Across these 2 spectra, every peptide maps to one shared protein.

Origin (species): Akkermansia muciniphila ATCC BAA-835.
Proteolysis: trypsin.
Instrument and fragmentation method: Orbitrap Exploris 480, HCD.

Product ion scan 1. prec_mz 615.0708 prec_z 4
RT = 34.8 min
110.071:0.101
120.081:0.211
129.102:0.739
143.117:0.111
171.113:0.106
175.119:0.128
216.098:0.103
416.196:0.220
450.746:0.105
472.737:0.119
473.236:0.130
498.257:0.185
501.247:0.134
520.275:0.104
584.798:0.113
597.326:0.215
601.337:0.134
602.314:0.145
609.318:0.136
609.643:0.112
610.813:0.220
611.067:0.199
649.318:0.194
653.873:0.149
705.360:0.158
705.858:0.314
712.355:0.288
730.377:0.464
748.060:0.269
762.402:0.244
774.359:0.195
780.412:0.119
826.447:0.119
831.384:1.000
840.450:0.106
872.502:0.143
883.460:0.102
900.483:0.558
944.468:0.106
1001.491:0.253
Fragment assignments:
110.071: H immonium
120.081: F immonium
175.119: y1
216.098: b2
473.236: b4
498.257: y3
520.275: y8^2+
584.798: y9^2+
597.326: y4
610.813: prec-17^4+
611.067: prec-17^4+ 13C
649.318: y10^2+
705.360: y17^3+
705.858: y11^2+
712.355: y5
748.060: y18^3+
762.402: y12^2+
826.447: y13^2+
840.450: y6
Plausible peptides:
1. TNKEGFEKLLEEAQKDVWHR | 0.99

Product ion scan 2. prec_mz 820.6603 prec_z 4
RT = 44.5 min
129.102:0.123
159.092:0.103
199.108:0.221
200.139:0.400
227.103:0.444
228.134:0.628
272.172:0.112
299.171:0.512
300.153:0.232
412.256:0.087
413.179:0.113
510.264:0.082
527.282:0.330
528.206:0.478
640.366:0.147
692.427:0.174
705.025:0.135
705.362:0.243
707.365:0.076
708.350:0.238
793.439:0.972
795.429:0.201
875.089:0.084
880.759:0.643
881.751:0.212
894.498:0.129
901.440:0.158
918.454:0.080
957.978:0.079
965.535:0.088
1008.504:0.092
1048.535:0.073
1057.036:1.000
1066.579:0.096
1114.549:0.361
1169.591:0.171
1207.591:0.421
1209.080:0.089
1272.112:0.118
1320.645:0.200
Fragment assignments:
159.092: W immonium
199.108: internal-PT
200.139: a2
227.103: internal-PE
228.134: b2
299.171: b3
300.153: internal-ALD
412.256: b4
413.179: internal-PEW
527.282: b5
528.206: internal-PEWD
640.366: b6
692.427: y6
705.025: y20^3+
705.362: y20^3+ 13C
795.429: y7
880.759: y24^3+
894.498: y8
901.440: y17^2+
918.454: y25^3+
957.978: y18^2+
965.535: y9
1008.504: y19^2+
1057.036: y20^2+
1066.579: y10
1114.549: y21^2+
1169.591: y11
1207.591: y22^2+
1272.112: y23^2+
1320.645: y24^2+
Plausible peptides:
1. NLALDLPEWDPTLCIQCGKCTAVCPHAVIR | 0.99

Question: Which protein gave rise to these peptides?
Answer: Pyruvate flavodoxin/ferredoxin oxidoreductase domain protein (Amuc_0799, B2UQ98).

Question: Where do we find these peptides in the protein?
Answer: NLALDLPEWDPTLCIQCGKCTAVCPHAVIR (689-718), TNKEGFEKLLEEAQKDVWHR (1156-1175).

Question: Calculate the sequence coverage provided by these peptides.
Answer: They cover 50 of 1192 residues (4%).